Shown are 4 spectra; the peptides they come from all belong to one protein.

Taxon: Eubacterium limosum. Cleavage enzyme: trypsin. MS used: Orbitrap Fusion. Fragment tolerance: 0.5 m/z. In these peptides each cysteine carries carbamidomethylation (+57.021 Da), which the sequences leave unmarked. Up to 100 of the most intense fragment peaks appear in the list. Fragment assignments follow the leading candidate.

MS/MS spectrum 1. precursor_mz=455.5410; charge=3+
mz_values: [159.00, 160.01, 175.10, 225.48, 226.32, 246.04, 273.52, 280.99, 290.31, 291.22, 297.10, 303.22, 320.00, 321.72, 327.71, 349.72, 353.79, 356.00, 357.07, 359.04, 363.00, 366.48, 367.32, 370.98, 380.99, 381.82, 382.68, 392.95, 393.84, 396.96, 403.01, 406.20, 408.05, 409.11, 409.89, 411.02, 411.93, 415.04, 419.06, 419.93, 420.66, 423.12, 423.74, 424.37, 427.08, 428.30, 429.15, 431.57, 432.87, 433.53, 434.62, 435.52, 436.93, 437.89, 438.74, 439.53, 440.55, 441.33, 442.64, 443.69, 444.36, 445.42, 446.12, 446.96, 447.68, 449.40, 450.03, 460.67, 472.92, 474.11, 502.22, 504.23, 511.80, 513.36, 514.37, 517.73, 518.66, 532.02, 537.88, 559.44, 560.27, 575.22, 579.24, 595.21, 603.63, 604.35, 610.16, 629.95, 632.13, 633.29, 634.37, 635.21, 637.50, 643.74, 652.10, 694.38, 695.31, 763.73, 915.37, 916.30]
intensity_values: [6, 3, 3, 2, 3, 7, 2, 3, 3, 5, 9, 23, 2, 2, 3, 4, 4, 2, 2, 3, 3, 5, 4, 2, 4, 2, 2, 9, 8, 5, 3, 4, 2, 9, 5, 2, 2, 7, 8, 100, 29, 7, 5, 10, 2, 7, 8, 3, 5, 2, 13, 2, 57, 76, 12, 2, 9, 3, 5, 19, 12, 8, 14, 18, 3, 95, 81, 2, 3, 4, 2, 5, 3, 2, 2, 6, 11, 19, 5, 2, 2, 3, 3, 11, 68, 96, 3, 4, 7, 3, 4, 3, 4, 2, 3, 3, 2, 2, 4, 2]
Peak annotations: y1 = 175.10 | y3 = 303.22 | y5 = 579.24 | y6 = 694.38 | y11++ = 603.63 | y12+++ = 436.93 | b2 = 159.00 | b9 = 915.37 | b10++ = 532.02 | b9 13C = 916.30
ID: GTGDKPDDEFGAR (99%)

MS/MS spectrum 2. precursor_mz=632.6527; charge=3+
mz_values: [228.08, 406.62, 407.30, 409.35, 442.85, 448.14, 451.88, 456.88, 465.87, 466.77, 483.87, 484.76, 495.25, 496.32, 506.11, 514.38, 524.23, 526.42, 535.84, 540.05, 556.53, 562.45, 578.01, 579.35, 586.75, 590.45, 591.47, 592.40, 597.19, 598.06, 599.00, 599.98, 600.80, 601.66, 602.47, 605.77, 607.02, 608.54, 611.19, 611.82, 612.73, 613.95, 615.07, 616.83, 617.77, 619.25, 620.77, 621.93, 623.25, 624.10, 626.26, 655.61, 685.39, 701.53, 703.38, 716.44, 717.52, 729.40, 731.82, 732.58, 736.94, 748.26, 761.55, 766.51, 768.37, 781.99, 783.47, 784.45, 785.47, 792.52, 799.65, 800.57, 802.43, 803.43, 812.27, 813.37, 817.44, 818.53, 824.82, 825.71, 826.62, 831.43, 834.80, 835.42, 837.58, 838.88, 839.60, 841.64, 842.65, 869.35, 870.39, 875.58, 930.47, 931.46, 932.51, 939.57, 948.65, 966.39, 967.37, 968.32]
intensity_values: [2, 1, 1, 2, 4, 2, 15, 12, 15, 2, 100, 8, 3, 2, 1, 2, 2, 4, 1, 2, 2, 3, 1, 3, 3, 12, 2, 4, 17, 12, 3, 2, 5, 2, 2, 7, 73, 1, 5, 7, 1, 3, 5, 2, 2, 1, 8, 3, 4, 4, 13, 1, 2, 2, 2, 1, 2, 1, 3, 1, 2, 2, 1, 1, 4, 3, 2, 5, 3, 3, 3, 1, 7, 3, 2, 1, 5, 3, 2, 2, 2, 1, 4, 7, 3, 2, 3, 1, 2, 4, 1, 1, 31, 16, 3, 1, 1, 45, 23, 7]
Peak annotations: y4 = 495.25 | y5 = 626.26 | y6 = 812.27 | y7 = 869.35 | y8 = 966.39 | y8++ = 483.87 | b7 = 817.44 | b8 = 930.47 | b8++ = 465.87 | b8-H2O++ = 456.88 | y6 13C = 813.37 | b7 13C = 818.53 | y7 13C = 870.39 | b8 13C = 931.46 | y8 13C = 967.37
ID: VKPVYETLPGWMCSTK (99%)

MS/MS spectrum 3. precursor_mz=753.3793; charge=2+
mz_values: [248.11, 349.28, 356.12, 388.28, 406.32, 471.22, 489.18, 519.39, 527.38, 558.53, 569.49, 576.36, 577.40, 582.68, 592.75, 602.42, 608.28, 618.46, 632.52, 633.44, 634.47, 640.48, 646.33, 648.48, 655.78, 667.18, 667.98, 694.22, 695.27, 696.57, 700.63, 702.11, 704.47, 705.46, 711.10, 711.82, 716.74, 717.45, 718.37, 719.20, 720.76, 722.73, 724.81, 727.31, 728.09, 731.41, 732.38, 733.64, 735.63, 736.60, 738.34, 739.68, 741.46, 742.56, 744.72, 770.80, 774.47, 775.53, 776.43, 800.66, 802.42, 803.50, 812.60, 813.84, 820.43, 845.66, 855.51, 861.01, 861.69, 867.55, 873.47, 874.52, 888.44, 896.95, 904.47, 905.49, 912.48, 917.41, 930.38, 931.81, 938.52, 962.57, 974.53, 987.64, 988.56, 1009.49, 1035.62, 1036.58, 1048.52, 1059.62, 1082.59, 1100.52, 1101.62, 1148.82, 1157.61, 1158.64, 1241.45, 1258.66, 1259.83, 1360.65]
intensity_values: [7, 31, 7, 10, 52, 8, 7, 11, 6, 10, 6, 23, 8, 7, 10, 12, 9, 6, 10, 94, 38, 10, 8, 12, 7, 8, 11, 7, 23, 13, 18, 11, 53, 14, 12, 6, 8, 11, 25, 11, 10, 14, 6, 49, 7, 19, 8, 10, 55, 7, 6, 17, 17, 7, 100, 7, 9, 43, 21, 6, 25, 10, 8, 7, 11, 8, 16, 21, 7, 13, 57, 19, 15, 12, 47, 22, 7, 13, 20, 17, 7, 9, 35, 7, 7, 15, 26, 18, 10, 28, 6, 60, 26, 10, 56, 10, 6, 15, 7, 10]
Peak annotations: y2 = 248.11 | y3 = 349.28 | y4 = 406.32 | y5 = 519.39 | y6 = 576.36 | y7 = 633.44 | y8 = 704.47 | y9 = 775.53 | y10 = 904.47 | y11 = 1035.62 | b4 = 471.22 | b5 = 602.42 | b6 = 731.41 | b7 = 802.42 | b8 = 873.47 | b9 = 930.38 | b10 = 987.64 | b11 = 1100.52 | b12 = 1157.61 | b13 = 1258.66 | b8-H2O = 855.51 | b9-H2O = 912.48 | b11-H2O = 1082.59 | a7 = 774.47 | y4-H2O or y9++ = 388.28 | prec-H2O++ = 744.72 | y6 13C = 577.40 | y7 13C = 634.47 | y8 13C = 705.46 | b6 13C = 732.38 | y9 13C = 776.43 | b7 13C = 803.50 | b8 13C = 874.52 | y10 13C = 905.49 | y11 13C = 1036.58 | b11 13C = 1101.62 | b12 13C = 1158.64
ID: LDELMEAAGGIGTTK (99%)

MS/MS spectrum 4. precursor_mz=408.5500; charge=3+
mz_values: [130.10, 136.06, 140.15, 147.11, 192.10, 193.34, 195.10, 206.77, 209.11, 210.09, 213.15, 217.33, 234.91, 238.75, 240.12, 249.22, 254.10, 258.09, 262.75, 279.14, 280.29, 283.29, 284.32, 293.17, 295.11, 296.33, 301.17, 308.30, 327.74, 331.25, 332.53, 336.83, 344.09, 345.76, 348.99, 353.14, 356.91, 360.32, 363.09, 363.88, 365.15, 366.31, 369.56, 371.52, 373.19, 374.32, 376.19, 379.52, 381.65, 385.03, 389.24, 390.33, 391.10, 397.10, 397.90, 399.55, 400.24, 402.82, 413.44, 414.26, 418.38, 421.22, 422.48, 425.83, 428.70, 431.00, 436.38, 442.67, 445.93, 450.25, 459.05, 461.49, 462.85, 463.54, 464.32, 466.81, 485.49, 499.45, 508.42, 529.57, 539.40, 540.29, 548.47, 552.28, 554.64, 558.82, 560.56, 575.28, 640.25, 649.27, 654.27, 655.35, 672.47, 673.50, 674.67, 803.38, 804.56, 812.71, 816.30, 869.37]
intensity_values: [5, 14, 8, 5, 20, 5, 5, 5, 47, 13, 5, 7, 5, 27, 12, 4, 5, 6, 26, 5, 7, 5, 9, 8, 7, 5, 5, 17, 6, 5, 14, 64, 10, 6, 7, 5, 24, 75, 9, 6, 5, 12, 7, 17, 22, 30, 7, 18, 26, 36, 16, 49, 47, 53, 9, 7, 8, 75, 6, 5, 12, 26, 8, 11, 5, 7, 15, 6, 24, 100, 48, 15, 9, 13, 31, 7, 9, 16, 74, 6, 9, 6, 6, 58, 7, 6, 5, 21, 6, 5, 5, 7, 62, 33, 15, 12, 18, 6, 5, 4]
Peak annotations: y1 = 147.11 | y4 = 575.28 | y5 = 672.47 | y5++ = 336.83 | y6 = 803.38 | y7++ = 459.05 | y8++ = 508.42 | y9+++ = 385.03 | b2 = 209.11 | b3 = 308.30 | b4 = 421.22 | b5 = 552.28 | b6 = 649.27 | b9++ = 539.40 | y1-NH3 = 130.10 | y2-NH3 = 258.09 | Y immonium = 136.06 | y5 13C = 673.50
ID: AHVLMPYHQK (99%)

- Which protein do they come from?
  Adenylosuccinate synthetase (purA, A0AAC9QTB4).

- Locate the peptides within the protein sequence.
  AHVLMPYHQK (102-111), LDELMEAAGGIGTTK (112-126), GTGDKPDDEFGAR (287-299), VKPVYETLPGWMCSTK (365-380).

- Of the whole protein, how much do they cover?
  They cover 54 of 421 residues (13%).